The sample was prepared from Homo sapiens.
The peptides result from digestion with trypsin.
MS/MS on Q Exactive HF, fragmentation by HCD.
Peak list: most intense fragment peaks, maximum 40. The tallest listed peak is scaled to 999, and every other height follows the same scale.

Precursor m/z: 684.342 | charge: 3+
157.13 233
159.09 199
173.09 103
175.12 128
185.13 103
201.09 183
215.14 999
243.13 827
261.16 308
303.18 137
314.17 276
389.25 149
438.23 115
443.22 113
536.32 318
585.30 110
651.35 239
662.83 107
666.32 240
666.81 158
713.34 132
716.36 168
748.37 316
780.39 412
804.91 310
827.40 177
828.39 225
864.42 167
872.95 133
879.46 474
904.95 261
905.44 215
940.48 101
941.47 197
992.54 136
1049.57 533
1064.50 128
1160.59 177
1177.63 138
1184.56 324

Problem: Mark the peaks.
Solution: 215.14 is a2; 243.13 is b2; 1049.57 is y9; 879.46 is y7; 780.39 is y6; 536.32 is y4; 748.37 is y13++; 804.91 is y14++; 261.16 is y2; 314.17 is b3; 904.95 is y16++; 651.35 is y5; 201.09 is internal EA; 1160.59 is y10-NH3; 716.36 is y13-CH4SO++; 389.25 is y3; 1177.63 is y10; 992.54 is y8; 872.95 is y16-CH4SO++; 443.22 is b4; 662.83 is y11++; 173.09 is internal EA-CO

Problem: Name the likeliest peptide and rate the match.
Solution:
* LEAELGNM[+15.9949]QGLVEDFKNK (prob. 0.99)

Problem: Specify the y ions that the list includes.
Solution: y2, y3, y4, y5, y6, y7, y8, y9, y10, y11, y13, y14 and y16.

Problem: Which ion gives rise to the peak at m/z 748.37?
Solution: m/z 748.37 corresponds to y13++, i.e. the last 13 residues (GNMQGLVEDFKNK), charge 2+.